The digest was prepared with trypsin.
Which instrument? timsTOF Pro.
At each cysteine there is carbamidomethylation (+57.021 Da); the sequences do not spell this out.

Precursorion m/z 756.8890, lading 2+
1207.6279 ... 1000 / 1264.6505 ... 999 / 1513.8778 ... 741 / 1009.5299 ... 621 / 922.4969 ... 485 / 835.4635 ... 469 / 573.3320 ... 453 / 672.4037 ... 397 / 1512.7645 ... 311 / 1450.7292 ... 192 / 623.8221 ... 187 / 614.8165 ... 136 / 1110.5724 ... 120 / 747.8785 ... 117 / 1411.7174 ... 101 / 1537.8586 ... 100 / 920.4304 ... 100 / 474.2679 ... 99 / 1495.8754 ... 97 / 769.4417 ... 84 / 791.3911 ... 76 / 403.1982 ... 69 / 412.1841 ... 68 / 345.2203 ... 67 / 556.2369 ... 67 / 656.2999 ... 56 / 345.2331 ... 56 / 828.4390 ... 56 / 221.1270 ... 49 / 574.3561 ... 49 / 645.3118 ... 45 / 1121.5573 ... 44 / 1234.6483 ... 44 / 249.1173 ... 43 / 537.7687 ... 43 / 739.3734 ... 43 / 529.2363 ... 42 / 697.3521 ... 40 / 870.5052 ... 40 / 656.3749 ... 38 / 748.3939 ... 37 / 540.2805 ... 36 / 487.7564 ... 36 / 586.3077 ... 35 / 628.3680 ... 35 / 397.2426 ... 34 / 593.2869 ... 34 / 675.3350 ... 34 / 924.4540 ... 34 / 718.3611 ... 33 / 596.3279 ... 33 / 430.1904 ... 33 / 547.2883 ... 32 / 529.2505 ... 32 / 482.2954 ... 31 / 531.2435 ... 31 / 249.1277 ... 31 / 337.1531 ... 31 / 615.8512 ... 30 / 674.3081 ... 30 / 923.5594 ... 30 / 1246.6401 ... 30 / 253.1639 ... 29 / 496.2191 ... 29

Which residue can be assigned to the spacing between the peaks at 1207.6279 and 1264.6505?
The distance between the peaks is 57.0226, which fits the residue mass of glycine (G), 57.0215.

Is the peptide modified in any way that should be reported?
Modifications to report: none.

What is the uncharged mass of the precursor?
1511.763 Da, which is the difference m/z − 1.00728 multiplied by 2.

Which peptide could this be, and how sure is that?
TFGPTSSYVVEGLR
Certainty: 99%
Next best: none close

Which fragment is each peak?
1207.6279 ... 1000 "y11" / 1264.6505 ... 999 "y12" / 1513.8778 ... 741 "none" / 1009.5299 ... 621 "y9" / 922.4969 ... 485 "y8" / 835.4635 ... 469 "y7" / 573.3320 ... 453 "y5" / 672.4037 ... 397 "y6" / 1512.7645 ... 311 "prec" / 1450.7292 ... 192 "none" / 623.8221 ... 187 "y12-H2O++" / 614.8165 ... 136 "none" / 1110.5724 ... 120 "y10" / 747.8785 ... 117 "prec-H2O++" / 1411.7174 ... 101 "y13" / 1537.8586 ... 100 "none" / 920.4304 ... 100 "none" / 474.2679 ... 99 "y4" / 1495.8754 ... 97 "none" / 769.4417 ... 84 "none" / 791.3911 ... 76 "none" / 403.1982 ... 69 "b4" / 412.1841 ... 68 "none" / 345.2203 ... 67 "y3" / 556.2369 ... 67 "none" / 656.2999 ... 56 "none" / 345.2331 ... 56 "none" / 828.4390 ... 56 "none" / 221.1270 ... 49 "a2" / 574.3561 ... 49 "none" / 645.3118 ... 45 "none" / 1121.5573 ... 44 "none" / 1234.6483 ... 44 "none" / 249.1173 ... 43 "none" / 537.7687 ... 43 "none" / 739.3734 ... 43 "none" / 529.2363 ... 42 "none" / 697.3521 ... 40 "y13-H2O++" / 870.5052 ... 40 "none" / 656.3749 ... 38 "none" / 748.3939 ... 37 "none" / 540.2805 ... 36 "none" / 487.7564 ... 36 "none" / 586.3077 ... 35 "none" / 628.3680 ... 35 "none" / 397.2426 ... 34 "none" / 593.2869 ... 34 "none" / 675.3350 ... 34 "none" / 924.4540 ... 34 "none" / 718.3611 ... 33 "none" / 596.3279 ... 33 "none" / 430.1904 ... 33 "none" / 547.2883 ... 32 "none" / 529.2505 ... 32 "none" / 482.2954 ... 31 "none" / 531.2435 ... 31 "none" / 249.1277 ... 31 "none" / 337.1531 ... 31 "none" / 615.8512 ... 30 "none" / 674.3081 ... 30 "none" / 923.5594 ... 30 "none" / 1246.6401 ... 30 "y12-H2O" / 253.1639 ... 29 "none" / 496.2191 ... 29 "none"

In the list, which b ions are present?
b4.

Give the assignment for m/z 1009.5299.
The ion y9 accounts for m/z 1009.5299: the last 9 residues (SSYVVEGLR), charge 1+.

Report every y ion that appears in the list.
y3, y4, y5, y6, y7, y8, y9, y10, y11, y12 and y13.

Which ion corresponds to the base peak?
m/z 1207.6279 is identified as y11, representing the last 11 residues (PTSSYVVEGLR), charge 1+.